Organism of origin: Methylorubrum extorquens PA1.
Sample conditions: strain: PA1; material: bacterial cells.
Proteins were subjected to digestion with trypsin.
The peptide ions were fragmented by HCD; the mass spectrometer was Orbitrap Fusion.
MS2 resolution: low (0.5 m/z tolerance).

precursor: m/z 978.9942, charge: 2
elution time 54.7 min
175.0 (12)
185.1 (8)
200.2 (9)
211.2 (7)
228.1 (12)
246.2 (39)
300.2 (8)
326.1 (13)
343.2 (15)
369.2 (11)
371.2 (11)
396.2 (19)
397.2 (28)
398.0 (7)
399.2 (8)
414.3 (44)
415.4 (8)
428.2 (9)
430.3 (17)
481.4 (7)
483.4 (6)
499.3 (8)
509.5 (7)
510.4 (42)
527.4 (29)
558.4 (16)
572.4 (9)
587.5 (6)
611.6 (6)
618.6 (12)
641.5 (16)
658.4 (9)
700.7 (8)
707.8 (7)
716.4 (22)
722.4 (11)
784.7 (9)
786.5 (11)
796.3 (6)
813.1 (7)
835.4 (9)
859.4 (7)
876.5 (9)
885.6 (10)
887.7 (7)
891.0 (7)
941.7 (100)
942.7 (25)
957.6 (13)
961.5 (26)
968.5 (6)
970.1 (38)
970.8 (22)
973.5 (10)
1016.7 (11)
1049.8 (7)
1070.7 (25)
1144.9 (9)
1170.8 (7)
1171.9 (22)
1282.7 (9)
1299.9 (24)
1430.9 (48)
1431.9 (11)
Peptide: QVDAIMQTEPQSAQAIAR
Probability correct: 0.99
Chemical formula: C81H137N25O29S; Calculated monoisotopic mass: 1955.9735 Da; Precursor mass error: +0.2 ppm; Cleavages seen: 13 of 17; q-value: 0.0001
Identified fragments:
* 175.0 = y1
* 200.2 = a2
* 211.2 = b2-NH3
* 228.1 = b2
* 246.2 = y2
* 326.1 = b3-NH3
* 343.2 = b3
* 396.2 = b4-H2O
* 397.2 = b4-NH3
* 398.0 = b4-NH3 M+1
* 414.3 = b4
* 415.4 = b4 M+1
* 430.3 = y4
* 499.3 = a5
* 509.5 = b5-H2O
* 510.4 = b5-NH3
* 527.4 = b5
* 558.4 = y5
* 611.6 = y6-H2O
* 641.5 = b6-NH3 or y12-H2O^2
* 658.4 = b6
* 716.4 = y7
* 786.5 = b7
* 859.4 = a8
* 887.7 = b8
* 941.7 = y9
* 942.7 = y9 M+1
* 970.1 = p-H2O^2
* 1016.7 = b9
* 1070.7 = y10
* 1171.9 = y11
* 1282.7 = y12-NH3
* 1299.9 = y12
* 1430.9 = y13
* 1431.9 = y13 M+1